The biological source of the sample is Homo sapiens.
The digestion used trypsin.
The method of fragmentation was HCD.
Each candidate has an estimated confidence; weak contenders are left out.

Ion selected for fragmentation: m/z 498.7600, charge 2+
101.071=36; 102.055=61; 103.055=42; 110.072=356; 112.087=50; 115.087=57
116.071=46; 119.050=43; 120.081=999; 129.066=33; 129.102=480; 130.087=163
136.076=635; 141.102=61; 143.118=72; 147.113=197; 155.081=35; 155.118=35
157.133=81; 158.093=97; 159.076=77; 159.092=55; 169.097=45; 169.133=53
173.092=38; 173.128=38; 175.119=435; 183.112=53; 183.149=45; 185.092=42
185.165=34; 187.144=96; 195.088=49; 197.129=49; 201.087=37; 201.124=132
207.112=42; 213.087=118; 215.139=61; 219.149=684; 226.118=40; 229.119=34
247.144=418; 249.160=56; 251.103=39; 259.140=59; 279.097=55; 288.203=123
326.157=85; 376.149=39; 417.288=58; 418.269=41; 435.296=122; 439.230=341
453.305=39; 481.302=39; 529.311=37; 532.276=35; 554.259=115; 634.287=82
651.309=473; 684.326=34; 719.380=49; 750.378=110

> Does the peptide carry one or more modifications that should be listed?
The answer is no.

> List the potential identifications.
VFVPDYTR
Est. probability: 98%

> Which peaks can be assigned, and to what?
imm R-NH3	112.09
imm F	120.08
imm Y	136.08
y1-NH3	158.09
int VP-CO	169.13
y1	175.12
int PD-CO	185.09
int VP	197.13
int PD	213.09
a2	219.15
b2	247.14
int DY-CO	251.10
y2-NH3	259.14
int DY	279.10
y5^2+	326.16
int PDY	376.15
y3	439.23
y4	554.26
y5-NH3	634.29
y5	651.31
y6	750.38